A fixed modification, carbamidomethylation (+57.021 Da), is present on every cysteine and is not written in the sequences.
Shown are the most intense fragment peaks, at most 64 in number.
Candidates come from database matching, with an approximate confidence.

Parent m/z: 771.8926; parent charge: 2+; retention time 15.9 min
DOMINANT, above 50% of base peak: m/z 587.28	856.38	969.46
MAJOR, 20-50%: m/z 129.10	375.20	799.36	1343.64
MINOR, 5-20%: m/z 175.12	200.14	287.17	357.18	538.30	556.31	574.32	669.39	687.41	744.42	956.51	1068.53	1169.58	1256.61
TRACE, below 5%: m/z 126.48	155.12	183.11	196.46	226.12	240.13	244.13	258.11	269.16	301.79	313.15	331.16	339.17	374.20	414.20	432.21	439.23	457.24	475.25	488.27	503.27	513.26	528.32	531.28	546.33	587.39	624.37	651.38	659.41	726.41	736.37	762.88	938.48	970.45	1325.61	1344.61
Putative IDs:
* AKSSTVIGPDPDAER, 0.99
Modifications: none
Formula: C64H107N19O25
Monoisotopic mass: 1541.7686 Da
Precursor mass error: +1.4 ppm
Bonds covered: 11 of 14
Source protein: Linoleate diol synthase (SMACR_09193, A0A8S9A3N1)
Position in protein: 21-35
Order taken from the database: P9-D10, P11-D12, A13-E14
Ion assignments:
- 175.12: y1
- 375.20: y3
- 587.28: y5
- 799.36: y7
- 856.38: y8
- 969.46: y9
- 1068.53: y10
- 1169.58: y11
- 1256.61: y12
- 1343.64: y13
- 736.37: y14++
- 200.14: b2
- 287.17: b3
- 374.20: b4
- 475.25: b5
- 574.32: b6
- 687.41: b7
- 744.42: b8
- 956.51: b10
- 183.11: b2-NH3
- 269.16: b3-H2O
- 357.18: b4-NH3
- 457.24: b5-H2O
- 556.31: b6-H2O
- 669.39: b7-H2O
- 726.41: b8-H2O
- 546.33: a6
- 659.41: a7

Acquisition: The sample was taken from Sordaria macrospora. The sample: strain: R19027 (wild type); genotype: wild type; genome: PRJNA391581; material: mycelium; time: 7 days; medium: BMM liquid medium; method: trypsin digestion, pH 8. The peptides come from proteins digested with trypsin.